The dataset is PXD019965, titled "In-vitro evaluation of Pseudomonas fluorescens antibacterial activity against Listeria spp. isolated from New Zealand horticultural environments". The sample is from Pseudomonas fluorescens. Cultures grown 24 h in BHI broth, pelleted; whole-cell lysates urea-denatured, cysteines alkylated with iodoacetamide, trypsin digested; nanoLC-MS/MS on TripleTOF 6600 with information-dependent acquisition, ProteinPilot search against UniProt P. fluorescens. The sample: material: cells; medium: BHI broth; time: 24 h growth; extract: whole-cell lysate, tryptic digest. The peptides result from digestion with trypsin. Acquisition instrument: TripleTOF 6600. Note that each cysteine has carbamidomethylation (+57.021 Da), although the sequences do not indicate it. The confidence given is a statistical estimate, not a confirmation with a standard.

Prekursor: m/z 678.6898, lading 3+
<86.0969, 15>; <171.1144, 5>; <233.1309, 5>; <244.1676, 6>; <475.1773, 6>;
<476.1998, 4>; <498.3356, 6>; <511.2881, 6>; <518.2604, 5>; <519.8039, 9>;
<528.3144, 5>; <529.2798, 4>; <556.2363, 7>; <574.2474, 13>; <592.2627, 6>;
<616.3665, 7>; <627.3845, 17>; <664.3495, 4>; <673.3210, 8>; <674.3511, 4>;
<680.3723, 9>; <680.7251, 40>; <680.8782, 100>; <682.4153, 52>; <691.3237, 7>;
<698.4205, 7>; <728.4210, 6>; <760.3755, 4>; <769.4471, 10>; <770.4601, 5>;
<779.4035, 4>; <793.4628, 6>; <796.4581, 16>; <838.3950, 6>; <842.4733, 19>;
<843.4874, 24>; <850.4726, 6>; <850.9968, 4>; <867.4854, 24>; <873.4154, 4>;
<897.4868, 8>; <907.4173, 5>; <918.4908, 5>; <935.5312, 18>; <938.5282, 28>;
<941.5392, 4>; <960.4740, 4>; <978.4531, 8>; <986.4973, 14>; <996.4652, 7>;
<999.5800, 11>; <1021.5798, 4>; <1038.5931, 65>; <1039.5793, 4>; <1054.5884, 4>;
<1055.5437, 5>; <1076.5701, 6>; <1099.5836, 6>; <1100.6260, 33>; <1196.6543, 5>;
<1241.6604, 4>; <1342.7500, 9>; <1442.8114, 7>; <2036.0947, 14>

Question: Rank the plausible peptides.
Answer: {"EFDTVVFSAPVNTVQGPVK": 0.99}

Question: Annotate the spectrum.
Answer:
528.3144 y(5)
627.3845 y(6)
728.4210 y(7)
842.4733 y(8)
941.5392 y(9)
1038.5931 y(10)
519.8039 y(10)(2+)
1196.6543 y(12)
1442.8114 y(14)
592.2627 b(5)
691.3237 b(6)
838.3950 b(7)
996.4652 b(9)
511.2881 y(5)-NH3
1021.5798 y(10)-NH3
475.1773 b(4)-H2O
574.2474 b(5)-H2O
673.3210 b(6)-H2O
907.4173 b(8)-H2O
978.4531 b(9)-H2O

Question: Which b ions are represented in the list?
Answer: b5, b6, b7 and b9.